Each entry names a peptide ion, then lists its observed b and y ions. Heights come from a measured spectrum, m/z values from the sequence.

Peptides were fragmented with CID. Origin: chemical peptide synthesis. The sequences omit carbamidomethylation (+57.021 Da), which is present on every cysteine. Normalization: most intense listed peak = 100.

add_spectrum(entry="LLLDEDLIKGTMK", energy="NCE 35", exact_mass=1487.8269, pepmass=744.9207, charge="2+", peak_mz=[227.175, 278.153, 339.204, 340.259, 379.201, 395.746, 436.222, 453.260, 455.286, 517.781, 527.313, 564.317, 575.295, 584.329, 606.348, 631.837, 677.401, 688.379, 699.356, 790.486, 812.440, 905.512, 925.524, 1034.555, 1053.619, 1110.641, 1149.582, 1211.688, 1262.666, 1342.729, 1375.750], y=[6, 3, 1, 2, 3, 1, 17, 3, 8, 6, 2, 20, 12, 4, 1, 100, 13, 29, 16, 15, 13, 17, 10, 23, 3, 2, 33, 5, 27, 5, 1], ann=["b2", "y2", "y6²⁺", "b3", "y3", "y7²⁺", "y4", "y8²⁺", "b4", "y9²⁺", "b9²⁺", "y5", "y10²⁺", "b5", "b11²⁺", "y11²⁺", "y6", "y12²⁺", "b6", "y7", "b7", "y8", "b8", "y9", "b9", "b10", "y10", "b11", "y11", "b12", "y12"])

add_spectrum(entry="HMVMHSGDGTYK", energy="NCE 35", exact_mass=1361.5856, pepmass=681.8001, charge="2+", peak_mz=[269.107, 310.176, 320.650, 362.157, 364.167, 368.175, 411.224, 432.696, 448.181, 468.245, 476.692, 498.216, 499.216, 527.216, 547.750, 583.272, 608.747, 613.271, 636.274, 640.294, 723.307, 727.326, 780.328, 864.385, 895.355, 952.376, 995.425, 1053.424, 1094.494, 1216.487, 1225.534], y=[41, 6, 1, 1, 2, 17, 2, 1, 1, 32, 1, 2, 12, 6, 3, 4, 17, 50, 27, 12, 7, 28, 1, 35, 41, 2, 62, 5, 100, 11, 11], ann=["b2", "y2", "y6²⁺", "b6²⁺", "y7²⁺", "b3", "y3", "y8²⁺", "b8²⁺", "y4", "b9²⁺", "y9²⁺", "b4", "b10²⁺", "y10²⁺", "y5", "b11²⁺", "y11²⁺", "b5", "y6", "b6", "y7", "b7", "y8", "b8", "b9", "y9", "b10", "y10", "b11", "y11"])

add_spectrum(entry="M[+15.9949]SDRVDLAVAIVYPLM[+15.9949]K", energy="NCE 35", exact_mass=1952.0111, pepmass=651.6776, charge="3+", peak_mz=[204.120, 235.075, 252.646, 294.148, 303.139, 334.178, 383.712, 407.232, 417.195, 440.254, 452.713, 475.773, 502.247, 504.285, 506.203, 525.307, 537.766, 594.308, 605.271, 617.367, 643.842, 667.348, 674.881, 720.298, 724.415, 725.374, 766.417, 773.900, 802.466, 830.442, 833.382, 879.501, 903.495, 903.960, 904.419, 950.538, 1003.488, 1049.606, 1074.525, 1120.643, 1187.609, 1286.677, 1449.741], y=[1, 4, 1, 3, 1, 2, 4, 3, 2, 10, 11, 7, 30, 79, 6, 3, 74, 100, 4, 4, 54, 82, 6, 4, 4, 61, 54, 3, 3, 6, 5, 30, 2, 35, 35, 12, 15, 1, 16, 1, 2, 2, 1], ann=["y3²⁺", "b2", "y4²⁺", "y2", "b5²⁺", "y5²⁺", "y6²⁺", "y3", "b7²⁺", "y7²⁺", "b8²⁺", "y8²⁺", "b9²⁺", "y4", "b4", "y9²⁺", "b10²⁺", "b11²⁺", "b5", "y11²⁺", "b12²⁺", "y5", "y12²⁺", "b6", "y13²⁺", "b13²⁺", "y6", "b14²⁺", "y14²⁺", "b15²⁺", "b7", "y7", "y16²⁺", "b16²⁺", "b8", "y8", "b9", "y9", "b10", "y10", "b11", "b12", "b13"])

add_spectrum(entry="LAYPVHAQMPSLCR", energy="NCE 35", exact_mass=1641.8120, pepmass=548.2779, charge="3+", peak_mz=[175.119, 185.128, 224.620, 316.663, 335.150, 341.190, 348.192, 382.183, 440.737, 445.245, 446.212, 448.234, 506.258, 554.784, 598.300, 599.795, 632.318, 648.321, 654.842, 681.372, 752.409, 763.359, 765.371, 880.468, 891.418, 962.455, 1011.508, 1099.514, 1198.582], y=[1, 14, 1, 13, 1, 1, 7, 3, 3, 1, 1, 1, 26, 1, 1, 2, 22, 100, 1, 1, 1, 3, 49, 3, 1, 1, 6, 1, 1], ann=["y1", "b2", "y3²⁺", "y5²⁺", "y2", "b6²⁺", "b3", "y6²⁺", "b8²⁺", "b4", "y7²⁺", "y3", "b9²⁺", "b10²⁺", "b11²⁺", "y10²⁺", "y5", "y11²⁺", "b12²⁺", "b6", "b7", "y6", "y13²⁺", "b8", "y7", "y8", "b9", "y9", "y10"])

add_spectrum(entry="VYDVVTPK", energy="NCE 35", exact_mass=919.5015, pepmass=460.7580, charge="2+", peak_mz=[147.113, 244.166, 263.139, 329.692, 345.213, 378.166, 411.224, 444.282, 477.234, 543.350, 576.303, 658.377, 677.350, 774.403, 821.440], y=[1, 3, 26, 1, 15, 12, 2, 13, 7, 12, 8, 100, 2, 1, 11], ann=["y1", "y2", "b2", "y6²⁺", "y3", "b3", "y7²⁺", "y4", "b4", "y5", "b5", "y6", "b6", "b7", "y7"])

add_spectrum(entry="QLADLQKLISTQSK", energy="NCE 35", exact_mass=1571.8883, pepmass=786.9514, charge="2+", peak_mz=[234.145, 242.150, 313.187, 362.203, 399.229, 428.214, 452.777, 463.251, 512.313, 516.806, 541.298, 550.283, 555.830, 573.348, 606.353, 630.862, 663.367, 666.380, 669.357, 670.383, 713.899, 722.922, 776.451, 797.452, 904.546, 910.536, 1023.620, 1032.605, 1110.652, 1145.689, 1211.699, 1260.716, 1331.753, 1339.758, 1426.790, 1444.837], y=[7, 5, 5, 8, 1, 7, 3, 18, 3, 3, 9, 100, 3, 50, 2, 12, 53, 28, 11, 9, 10, 16, 43, 4, 46, 14, 35, 32, 8, 33, 6, 14, 20, 6, 4, 4], ann=["y2", "b2", "b3", "y3", "b7²⁺", "b4", "y8²⁺", "y4", "b9²⁺", "y9²⁺", "b5", "y5", "b10²⁺", "y10²⁺", "b11²⁺", "y11²⁺", "y6", "y12²⁺", "b6", "b12²⁺", "b13²⁺", "y13²⁺", "y7", "b7", "y8", "b8", "b9", "y9", "b10", "y10", "b11", "y11", "y12", "b12", "b13", "y13"])

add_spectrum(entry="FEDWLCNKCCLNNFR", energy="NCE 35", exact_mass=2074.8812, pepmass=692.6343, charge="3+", peak_mz=[277.118, 322.187, 332.182, 392.145, 412.198, 436.230, 492.213, 547.242, 550.273, 556.260, 578.225, 613.282, 627.258, 663.357, 693.297, 707.273, 749.839, 763.815, 820.836, 823.388, 842.879, 851.339, 877.858, 900.392, 951.392, 964.914, 965.382, 983.419, 1093.477, 1111.514, 1225.557, 1253.508, 1413.538], y=[7, 3, 1, 8, 1, 4, 3, 3, 17, 8, 7, 14, 4, 15, 1, 3, 37, 3, 3, 9, 25, 3, 2, 100, 2, 10, 10, 9, 1, 1, 1, 1, 1], ann=["b2", "y2", "y5²⁺", "b3", "y6²⁺", "y3", "y7²⁺", "b8²⁺", "y4", "y8²⁺", "b4", "y9²⁺", "b9²⁺", "y5", "y10²⁺", "b10²⁺", "y11²⁺", "b11²⁺", "b12²⁺", "y6", "y12²⁺", "b6", "b13²⁺", "y13²⁺", "b14²⁺", "y14²⁺", "b7", "y7", "b8", "y8", "y9", "b9", "b10"])

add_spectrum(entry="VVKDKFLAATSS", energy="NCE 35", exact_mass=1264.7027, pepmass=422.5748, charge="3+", peak_mz=[193.082, 199.144, 285.684, 294.130, 327.239, 359.218, 365.167, 415.760, 436.204, 442.266, 451.279, 486.797, 534.290, 537.321, 570.361, 580.837, 696.356, 717.429, 824.451, 830.513, 901.551, 972.588], y=[5, 5, 1, 1, 1, 1, 1, 1, 1, 1, 3, 7, 3, 20, 1, 100, 1, 1, 1, 1, 1, 1], ann=["y2", "b2", "b5²⁺", "y3", "b3", "b6²⁺", "y4", "b7²⁺", "y5", "b4", "b8²⁺", "b9²⁺", "y10²⁺", "b10²⁺", "b5", "b11²⁺", "y7", "b6", "y8", "b7", "b8", "b9"])

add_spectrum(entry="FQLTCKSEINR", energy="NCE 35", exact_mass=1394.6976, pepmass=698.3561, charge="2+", peak_mz=[276.134, 289.162, 373.711, 389.218, 402.246, 433.215, 453.727, 490.266, 497.737, 504.251, 531.289, 554.279, 560.793, 611.300, 618.321, 624.822, 650.297, 746.416, 778.392, 865.424, 906.446, 994.466, 1007.494, 1107.550, 1120.578, 1221.593, 1248.636], y=[46, 12, 1, 13, 22, 1, 8, 6, 1, 13, 16, 1, 84, 2, 80, 15, 6, 41, 7, 6, 68, 13, 100, 7, 81, 6, 1], ann=["b2", "y2", "y6²⁺", "b3", "y3", "b7²⁺", "y7²⁺", "b4", "b8²⁺", "y8²⁺", "y4", "b9²⁺", "y9²⁺", "b10²⁺", "y5", "y10²⁺", "b5", "y6", "b6", "b7", "y7", "b8", "y8", "b9", "y9", "b10", "y10"])

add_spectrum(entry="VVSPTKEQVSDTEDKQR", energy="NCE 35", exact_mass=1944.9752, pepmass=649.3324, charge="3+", peak_mz=[199.144, 216.140, 286.176, 303.178, 338.175, 371.211, 383.229, 388.698, 431.272, 435.240, 446.212, 484.774, 489.728, 539.262, 546.299, 585.804, 603.291, 636.328, 667.813, 675.342, 731.860, 741.414, 758.362, 776.390, 782.384, 822.410, 830.910, 869.473, 874.427, 886.439, 891.417, 923.961, 968.541, 978.449, 1055.573, 1077.517, 1170.600, 1205.576, 1271.648, 1334.618, 1400.690, 1515.717, 1643.812], y=[3, 1, 5, 5, 1, 1, 1, 9, 6, 1, 2, 1, 3, 2, 5, 2, 4, 2, 1, 3, 1, 1, 3, 3, 4, 2, 36, 3, 100, 2, 5, 3, 1, 6, 1, 1, 3, 1, 1, 1, 1, 1, 1], ann=["b2", "y3²⁺", "b3", "y2", "y5²⁺", "b7²⁺", "b4", "y6²⁺", "y3", "b8²⁺", "y7²⁺", "b9²⁺", "y8²⁺", "y9²⁺", "y4", "b11²⁺", "y10²⁺", "b12²⁺", "y11²⁺", "y5", "y12²⁺", "b7", "b14²⁺", "y6", "y13²⁺", "b15²⁺", "y14²⁺", "b8", "y15²⁺", "b16²⁺", "y7", "y16²⁺", "b9", "y8", "b10", "y9", "b11", "y10", "b12", "y11", "b13", "b14", "b15"])

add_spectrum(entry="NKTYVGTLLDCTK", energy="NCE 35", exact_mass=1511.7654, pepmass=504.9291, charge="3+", peak_mz=[147.113, 243.145, 248.160, 254.132, 262.113, 303.666, 318.655, 332.177, 344.193, 382.701, 408.191, 425.721, 439.243, 454.231, 495.785, 507.256, 523.218, 553.298, 606.325, 633.313, 635.821, 636.302, 683.837, 699.869, 749.386, 764.394, 850.434, 877.478, 907.455, 990.562, 1169.587], y=[1, 8, 2, 1, 8, 2, 9, 1, 4, 16, 8, 18, 64, 13, 83, 2, 75, 8, 13, 12, 16, 100, 20, 5, 12, 20, 2, 12, 2, 1, 1], ann=["y1", "b2", "y2", "b4²⁺", "y4²⁺", "b5²⁺", "y5²⁺", "b6²⁺", "b3", "b7²⁺", "y3", "y7²⁺", "b8²⁺", "y8²⁺", "b9²⁺", "b4", "y4", "b10²⁺", "b5", "b11²⁺", "y11²⁺", "y5", "b12²⁺", "y12²⁺", "y6", "b7", "y7", "b8", "y8", "b9", "y10"])

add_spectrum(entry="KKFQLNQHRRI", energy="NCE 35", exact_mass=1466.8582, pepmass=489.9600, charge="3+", peak_mz=[144.605, 202.636, 257.197, 288.203, 291.185, 323.208, 355.214, 380.229, 404.266, 444.259, 444.304, 468.778, 512.788, 532.324, 581.363, 590.839, 606.341, 645.408, 668.889, 670.389, 709.422, 759.451, 823.465, 887.510, 936.549, 1024.569, 1064.607, 1180.670, 1211.676], y=[1, 1, 2, 1, 1, 1, 1, 1, 2, 1, 1, 3, 1, 1, 1, 1, 82, 1, 1, 100, 1, 1, 1, 1, 1, 1, 1, 1, 1], ann=["y2²⁺", "b3²⁺", "b2", "y2", "y4²⁺", "b5²⁺", "y5²⁺", "b6²⁺", "b3", "b7²⁺", "y3", "y7²⁺", "b8²⁺", "b4", "y4", "b9²⁺", "y9²⁺", "b5", "b10²⁺", "y10²⁺", "y5", "b6", "y6", "b7", "y7", "b8", "y8", "b9", "y9"])

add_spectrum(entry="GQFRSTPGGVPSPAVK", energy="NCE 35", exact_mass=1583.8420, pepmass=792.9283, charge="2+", peak_mz=[246.181, 317.218, 333.156, 406.237, 414.271, 416.209, 444.720, 489.257, 494.254, 501.303, 505.287, 542.780, 576.289, 586.296, 598.356, 626.854, 634.823, 670.341, 677.337, 697.424, 700.388, 719.875, 754.446, 764.418, 774.389, 811.467, 831.411, 888.432, 908.520, 987.501, 1009.568, 1084.553, 1096.600, 1171.585, 1252.701, 1268.638, 1339.675, 1399.769, 1438.744], y=[2, 1, 1, 1, 19, 1, 1, 3, 1, 1, 1, 1, 3, 1, 45, 2, 1, 10, 14, 5, 4, 12, 2, 1, 11, 1, 2, 6, 18, 100, 3, 3, 4, 24, 1, 1, 10, 1, 12], ann=["y2", "y3", "b3", "y9²⁺", "y4", "b8²⁺", "b9²⁺", "b4", "b10²⁺", "y5", "y11²⁺", "b11²⁺", "b5", "b12²⁺", "y6", "y13²⁺", "b13²⁺", "b14²⁺", "b6", "y7", "y14²⁺", "b15²⁺", "y8", "y15²⁺", "b7", "y9", "b8", "b9", "y10", "b10", "y11", "b11", "y12", "b12", "y13", "b13", "b14", "y14", "b15"])

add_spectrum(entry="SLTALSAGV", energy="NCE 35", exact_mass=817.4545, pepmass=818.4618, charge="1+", peak_mz=[302.171, 333.177, 373.208, 446.261, 486.292, 517.298, 573.324, 618.346, 644.361, 701.383, 731.430], y=[1, 2, 5, 10, 31, 10, 26, 14, 80, 100, 1], ann=["b3", "y4", "b4", "y5", "b5", "y6", "b6", "y7", "b7", "b8", "y8"])